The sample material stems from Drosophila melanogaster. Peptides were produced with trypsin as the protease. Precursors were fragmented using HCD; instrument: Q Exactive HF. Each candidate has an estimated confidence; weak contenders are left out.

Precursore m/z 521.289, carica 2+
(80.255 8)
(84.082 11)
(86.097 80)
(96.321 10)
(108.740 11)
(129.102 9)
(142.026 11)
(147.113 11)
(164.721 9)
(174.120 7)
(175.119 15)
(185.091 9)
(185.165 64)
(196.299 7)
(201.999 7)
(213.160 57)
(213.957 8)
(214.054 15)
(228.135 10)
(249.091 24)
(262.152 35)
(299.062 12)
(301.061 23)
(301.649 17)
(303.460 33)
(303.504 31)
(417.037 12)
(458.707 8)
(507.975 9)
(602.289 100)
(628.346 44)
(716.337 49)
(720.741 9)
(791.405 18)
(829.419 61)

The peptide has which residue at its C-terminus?
R, that is, arginine.

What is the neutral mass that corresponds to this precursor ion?
Neutral mass: 1040.563 Da; formula: (m/z − 1.00728) × 2.

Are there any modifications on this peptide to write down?
No modification to report.

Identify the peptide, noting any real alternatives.
VLLNPQDSR - 0.99

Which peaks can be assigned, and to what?
  602.289 y(5)
  86.097 L/I immonium
  185.165 a(2)
  829.419 y(7)
  213.160 b(2)
  716.337 y(6)
  262.152 y(2)
  301.649 y(5) 2+
  175.119 y(1)
  228.135 int(LN)

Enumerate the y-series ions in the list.
y1, y2, y5, y6 and y7.

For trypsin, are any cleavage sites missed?
Missed cleavages: none.

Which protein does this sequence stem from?
Uroporphyrinogen-III synthase (Uros1, Q9W3B3), residues 252 to 260 (other genes whose proteins hold it: 1).